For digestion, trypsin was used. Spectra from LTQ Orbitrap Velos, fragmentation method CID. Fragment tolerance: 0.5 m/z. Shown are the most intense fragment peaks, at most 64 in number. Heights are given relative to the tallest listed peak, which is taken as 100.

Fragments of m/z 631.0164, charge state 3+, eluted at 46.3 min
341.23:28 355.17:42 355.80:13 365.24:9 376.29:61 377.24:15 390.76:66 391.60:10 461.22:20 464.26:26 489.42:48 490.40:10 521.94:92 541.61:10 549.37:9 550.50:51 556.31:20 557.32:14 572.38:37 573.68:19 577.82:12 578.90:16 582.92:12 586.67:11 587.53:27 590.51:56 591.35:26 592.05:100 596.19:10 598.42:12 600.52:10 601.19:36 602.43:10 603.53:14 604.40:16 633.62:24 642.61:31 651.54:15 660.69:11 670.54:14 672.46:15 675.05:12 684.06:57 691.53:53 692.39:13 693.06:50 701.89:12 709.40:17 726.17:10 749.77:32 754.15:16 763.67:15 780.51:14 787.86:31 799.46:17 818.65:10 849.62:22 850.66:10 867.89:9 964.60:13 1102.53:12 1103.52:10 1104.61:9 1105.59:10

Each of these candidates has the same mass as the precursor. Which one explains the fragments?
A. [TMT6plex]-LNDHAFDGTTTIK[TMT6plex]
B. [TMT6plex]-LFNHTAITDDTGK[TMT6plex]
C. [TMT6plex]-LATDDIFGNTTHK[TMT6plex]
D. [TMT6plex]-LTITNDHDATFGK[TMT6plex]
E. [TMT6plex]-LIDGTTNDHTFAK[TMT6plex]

Option A.

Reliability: 0.99
Fragment assignments: 355.17 b4(2+) | 376.29 y1 | 377.24 y1+i | 390.76 b5(2+) | 464.26 b6(2+) | 489.42 y2 | 490.40 y2+i | 521.94 b7(2+) | 550.50 b8(2+) | 556.31 y8(2+) | 572.38 b3 | 590.51 y3 | 591.35 y3+i | 592.05 y9(2+) | 601.19 b9(2+) | 642.61 b10-H2O(2+) | 651.54 b10(2+) or y10-H2O(2+) | 660.69 y10(2+) | 691.53 y4 | 693.06 b11-H2O(2+) | 701.89 b11(2+) | 709.40 b4 | 780.51 b5 | 849.62 y6 | 850.66 y6+i | 964.60 y7